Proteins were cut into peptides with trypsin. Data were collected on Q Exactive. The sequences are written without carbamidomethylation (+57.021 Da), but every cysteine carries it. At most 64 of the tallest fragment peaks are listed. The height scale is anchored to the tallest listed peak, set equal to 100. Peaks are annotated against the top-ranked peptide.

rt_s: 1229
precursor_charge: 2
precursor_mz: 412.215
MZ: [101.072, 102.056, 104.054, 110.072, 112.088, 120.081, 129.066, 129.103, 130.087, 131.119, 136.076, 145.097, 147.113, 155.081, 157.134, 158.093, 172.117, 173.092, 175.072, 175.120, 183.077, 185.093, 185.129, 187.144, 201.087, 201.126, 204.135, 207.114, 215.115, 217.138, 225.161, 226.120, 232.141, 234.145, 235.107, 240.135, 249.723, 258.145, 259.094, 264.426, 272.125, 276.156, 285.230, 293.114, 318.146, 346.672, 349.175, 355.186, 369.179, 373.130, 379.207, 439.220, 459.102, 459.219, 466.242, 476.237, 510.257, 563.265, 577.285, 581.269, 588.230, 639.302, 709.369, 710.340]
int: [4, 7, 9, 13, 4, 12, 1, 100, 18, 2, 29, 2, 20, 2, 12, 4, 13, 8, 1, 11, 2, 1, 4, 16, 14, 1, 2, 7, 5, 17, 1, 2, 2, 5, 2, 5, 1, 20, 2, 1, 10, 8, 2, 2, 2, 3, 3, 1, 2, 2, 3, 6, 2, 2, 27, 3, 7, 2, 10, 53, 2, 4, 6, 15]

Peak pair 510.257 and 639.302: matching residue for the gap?
Taking the difference yields 129.045, in agreement with glutamate (E), residue mass 129.043.

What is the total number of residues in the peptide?
Number of residues: 7.

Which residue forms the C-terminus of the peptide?
It is lysine (K).

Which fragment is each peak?
147.113 -> y1 +K, 276.156 -> y2 +E, 439.220 -> y3 +Y, 510.257 -> y4 +A, 639.302 -> y5 +E, 710.340 -> y6 +A, 185.129 -> b2 +IA, 129.103 -> y1-18, 130.087 -> y1-17, 258.145 -> y2-18, 157.134 -> a2, 272.125 -> internal AEA, 102.056 -> E immonium, 136.076 -> Y immonium

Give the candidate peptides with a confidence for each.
{"IAEAYEK": 0.99}

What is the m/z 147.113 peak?
The ion observed at m/z 147.113 is y1. It represents the last residue (K), charge 1+.

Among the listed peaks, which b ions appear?
b2.

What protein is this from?
Peptidase M16 (FUT82_13050, A0A0B7GR12, Treponema phagedenis), residues 477 to 483.

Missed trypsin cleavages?
No, none.